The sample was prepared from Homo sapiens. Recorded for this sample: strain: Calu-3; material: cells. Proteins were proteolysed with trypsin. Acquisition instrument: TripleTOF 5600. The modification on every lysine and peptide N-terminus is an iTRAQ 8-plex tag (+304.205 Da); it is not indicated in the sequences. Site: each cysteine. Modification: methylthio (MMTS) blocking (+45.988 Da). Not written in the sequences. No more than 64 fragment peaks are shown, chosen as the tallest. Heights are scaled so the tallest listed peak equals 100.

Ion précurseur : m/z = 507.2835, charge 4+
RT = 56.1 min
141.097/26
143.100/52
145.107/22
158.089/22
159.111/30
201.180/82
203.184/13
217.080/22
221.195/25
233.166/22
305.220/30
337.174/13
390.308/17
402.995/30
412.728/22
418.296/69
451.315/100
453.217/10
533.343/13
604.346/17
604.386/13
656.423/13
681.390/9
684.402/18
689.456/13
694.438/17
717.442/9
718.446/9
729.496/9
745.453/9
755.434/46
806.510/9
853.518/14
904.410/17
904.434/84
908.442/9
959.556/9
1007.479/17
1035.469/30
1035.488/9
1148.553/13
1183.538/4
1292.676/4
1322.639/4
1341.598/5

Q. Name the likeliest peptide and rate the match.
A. IHEACMLALGSVK - 99%

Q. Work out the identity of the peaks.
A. {"418.30": "b1", "451.32": "y1", "684.40": "b3", "694.44": "y4", "755.43": "b4", "904.43": "b5", "1007.48": "a6", "1035.47": "b6", "1148.55": "b7"}